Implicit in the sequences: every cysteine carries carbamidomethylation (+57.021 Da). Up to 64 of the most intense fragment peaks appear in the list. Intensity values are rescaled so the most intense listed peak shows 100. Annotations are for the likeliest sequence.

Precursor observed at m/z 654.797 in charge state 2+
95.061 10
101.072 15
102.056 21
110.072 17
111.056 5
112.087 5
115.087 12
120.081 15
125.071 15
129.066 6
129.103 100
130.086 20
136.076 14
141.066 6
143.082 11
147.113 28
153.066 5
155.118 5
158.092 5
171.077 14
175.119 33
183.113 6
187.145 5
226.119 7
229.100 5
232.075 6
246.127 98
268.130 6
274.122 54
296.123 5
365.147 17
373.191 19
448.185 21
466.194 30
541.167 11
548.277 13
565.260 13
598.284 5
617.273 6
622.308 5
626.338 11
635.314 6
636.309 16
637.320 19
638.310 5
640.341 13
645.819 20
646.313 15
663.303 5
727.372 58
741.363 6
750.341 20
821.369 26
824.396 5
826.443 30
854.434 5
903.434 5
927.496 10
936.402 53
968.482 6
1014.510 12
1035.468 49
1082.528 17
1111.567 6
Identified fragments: 101.072 [immonium Q], 112.087 [immonium R-NH3], 158.092 [y1-NH3], 175.119 [y1], 246.127 [a2], 274.122 [b2], 373.191 [b3], 548.277 [y5], 663.303 [y6], 750.341 [y7], 821.369 [y8], 936.402 [y9], 1035.468 [y10]
Suggested sequence: CLVDASDTSQGR (99%)
PTMs: only the fixed ones
Elemental formula: C50H85N17O22S
Bonds covered: 7 of 11
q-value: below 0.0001
Precursor neutral mass: 1307.579 Da
Stretches of unproven order: C1-L2, T8-G11

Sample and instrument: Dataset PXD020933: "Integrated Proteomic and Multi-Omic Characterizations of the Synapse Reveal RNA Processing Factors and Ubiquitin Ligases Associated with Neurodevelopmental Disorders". Organisms in this study: Homo sapiens and Mus musculus. The sample: strain: hiPSC-derived induced neurons; material: induced neurons; time: 3 weeks; extract: postsynaptic density fraction. The protein sample was treated with trypsin for digestion. Peptides were fragmented with HCD and the spectra were recorded on Q Exactive.